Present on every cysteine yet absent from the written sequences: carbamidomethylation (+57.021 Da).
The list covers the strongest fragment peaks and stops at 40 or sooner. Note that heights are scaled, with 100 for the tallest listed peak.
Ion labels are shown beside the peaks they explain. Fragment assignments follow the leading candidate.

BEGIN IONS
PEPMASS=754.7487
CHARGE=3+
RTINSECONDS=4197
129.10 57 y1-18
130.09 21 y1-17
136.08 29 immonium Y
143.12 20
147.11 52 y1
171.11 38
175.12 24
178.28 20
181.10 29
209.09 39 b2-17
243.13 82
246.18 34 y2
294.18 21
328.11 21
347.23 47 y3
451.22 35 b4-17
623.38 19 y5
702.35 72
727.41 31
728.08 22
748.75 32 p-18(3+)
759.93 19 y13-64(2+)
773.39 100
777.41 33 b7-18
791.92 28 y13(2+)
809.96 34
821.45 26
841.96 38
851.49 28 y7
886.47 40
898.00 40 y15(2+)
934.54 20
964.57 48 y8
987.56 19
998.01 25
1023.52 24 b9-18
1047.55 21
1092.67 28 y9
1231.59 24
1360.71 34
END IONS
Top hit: QPLELVDM[Oxidation]VEKLDLYITVK
Confidence: very strong, 99%
Mods: oxidation on M8
Molecular formula: C103H172N22O32S
Theoretical neutral mass: 2261.2229 Da
Mass error: +0.6 ppm
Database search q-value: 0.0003
Protein: Small ribosomal subunit protein uS9 (rpsI, P0A7X5)
Residues: 50-68
Taxon: Escherichia coli
Neutral mass: 2261.224 Da
Order not fixed by the main ion series: Q1-E4, L5-V6, D7-E10, D13-L14, Y15-I16

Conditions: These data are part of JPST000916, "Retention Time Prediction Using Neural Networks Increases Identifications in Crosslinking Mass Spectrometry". Sample: Escherichia coli. E. coli K-12 lysate SEC-fractionated, crosslinked with DSS, pooled, reduced/alkylated, LysC/trypsin digested, SCX and hSAX fractionated; nano-RP C18 50 cm LC, Q Exactive HF (or Fusion Lumos), top10 stepped-HCD, precursors z=3-6. Sample details: material: Fanconi anaemia monoubiquitin ligase complex; extract: SCX fractionation; fraction: SCX 25 to 28. The peptides come from proteins digested with trypsin.